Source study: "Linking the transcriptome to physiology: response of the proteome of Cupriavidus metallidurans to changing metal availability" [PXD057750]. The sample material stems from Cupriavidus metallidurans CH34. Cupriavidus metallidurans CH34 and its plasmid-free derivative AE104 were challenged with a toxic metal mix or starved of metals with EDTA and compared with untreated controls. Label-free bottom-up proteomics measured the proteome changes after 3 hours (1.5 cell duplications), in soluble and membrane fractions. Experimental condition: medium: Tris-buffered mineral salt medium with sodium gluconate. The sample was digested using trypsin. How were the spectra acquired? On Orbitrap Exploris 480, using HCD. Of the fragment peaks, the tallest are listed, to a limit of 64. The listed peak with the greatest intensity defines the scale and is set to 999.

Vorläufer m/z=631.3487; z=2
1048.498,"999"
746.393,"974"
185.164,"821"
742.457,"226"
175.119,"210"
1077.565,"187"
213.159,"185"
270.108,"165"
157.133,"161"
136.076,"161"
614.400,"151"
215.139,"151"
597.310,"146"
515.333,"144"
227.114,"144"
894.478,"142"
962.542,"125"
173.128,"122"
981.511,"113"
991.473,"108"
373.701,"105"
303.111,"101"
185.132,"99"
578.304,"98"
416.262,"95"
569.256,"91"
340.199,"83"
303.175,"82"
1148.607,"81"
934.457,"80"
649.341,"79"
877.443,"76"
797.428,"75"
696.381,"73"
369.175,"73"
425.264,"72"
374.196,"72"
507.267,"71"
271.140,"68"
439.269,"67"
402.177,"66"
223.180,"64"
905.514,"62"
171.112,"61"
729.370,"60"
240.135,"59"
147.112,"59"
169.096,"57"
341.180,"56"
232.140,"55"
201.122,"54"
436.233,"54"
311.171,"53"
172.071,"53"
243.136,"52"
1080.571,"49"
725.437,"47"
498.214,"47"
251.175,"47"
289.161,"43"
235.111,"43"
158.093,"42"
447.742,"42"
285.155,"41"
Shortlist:
#1 LADGYQVVLAGR (0.99)
Monoisotopic mass: 1260.6826 Da | Bond coverage: 11 of 11 | Source protein: Short-chain dehydrogenase/reductase SDR putative 3-oxoacyl-(Acyl-carrier-protein) reductase (Rmet_5601, Q1LBL6) | Residues: 26-37 | Species: Cupriavidus metallidurans | Peptide ends: one end was not made by the enzyme | Residues the ladder does not order: none
Fragment assignments: Y immonium 136.076 | a2 157.133 | y1-NH3 158.093 | y1 175.119 | b2 185.132 | y2 232.140 | y3 303.175 | y4 416.262 | y5 515.333 | y6 614.400 | y7-NH3 725.437 | y7 742.457 | y8 905.514 | y9 962.542 | y10 1077.565 | y11 1148.607